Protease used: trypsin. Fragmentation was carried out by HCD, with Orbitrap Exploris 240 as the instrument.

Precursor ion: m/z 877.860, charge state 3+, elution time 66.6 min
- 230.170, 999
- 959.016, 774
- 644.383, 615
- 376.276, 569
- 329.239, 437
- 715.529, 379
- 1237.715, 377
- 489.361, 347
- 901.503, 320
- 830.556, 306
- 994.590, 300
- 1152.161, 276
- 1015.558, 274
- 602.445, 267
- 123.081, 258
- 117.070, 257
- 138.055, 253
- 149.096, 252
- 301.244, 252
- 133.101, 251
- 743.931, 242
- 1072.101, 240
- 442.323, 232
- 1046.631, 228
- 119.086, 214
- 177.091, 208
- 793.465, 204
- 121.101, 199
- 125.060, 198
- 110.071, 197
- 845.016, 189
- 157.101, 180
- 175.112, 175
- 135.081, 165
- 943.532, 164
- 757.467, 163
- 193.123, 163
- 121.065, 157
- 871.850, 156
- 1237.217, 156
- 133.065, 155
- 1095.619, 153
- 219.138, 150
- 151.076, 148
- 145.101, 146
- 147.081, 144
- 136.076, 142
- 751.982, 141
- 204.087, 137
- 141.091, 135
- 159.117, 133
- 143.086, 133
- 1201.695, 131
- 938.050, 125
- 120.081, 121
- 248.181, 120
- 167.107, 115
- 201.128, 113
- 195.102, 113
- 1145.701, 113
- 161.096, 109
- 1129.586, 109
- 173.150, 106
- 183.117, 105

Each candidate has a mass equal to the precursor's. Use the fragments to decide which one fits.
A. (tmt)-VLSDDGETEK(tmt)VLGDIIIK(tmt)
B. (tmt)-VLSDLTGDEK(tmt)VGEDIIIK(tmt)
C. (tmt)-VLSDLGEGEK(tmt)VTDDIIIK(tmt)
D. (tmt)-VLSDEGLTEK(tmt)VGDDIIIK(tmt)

(tmt)-VLSDLGEGEK(tmt)VTDDIIIK(tmt) (C).

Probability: 99%
Marked peaks: whole tag 230.17, a1 301.24, b1 329.24, y1 376.28, b2 442.32, y2 489.36, y3 602.45, b4 644.38, y4 715.53, b10^2+ 743.93, y9^2+ 751.98, b5 757.47, b11^2+ 793.47, y5 830.56, y11^2+ 845.02, precursor-H2O^3+ 871.85, b13^2+ 901.50, y13^2+ 938.05, b7 943.53, b14^2+ 959.02, y14^2+ 994.59, b15^2+ 1015.56, y7 1046.63, b16^2+ 1072.10, y16^2+ 1095.62, b9 1129.59, y8 1145.70, y17^2+ 1152.16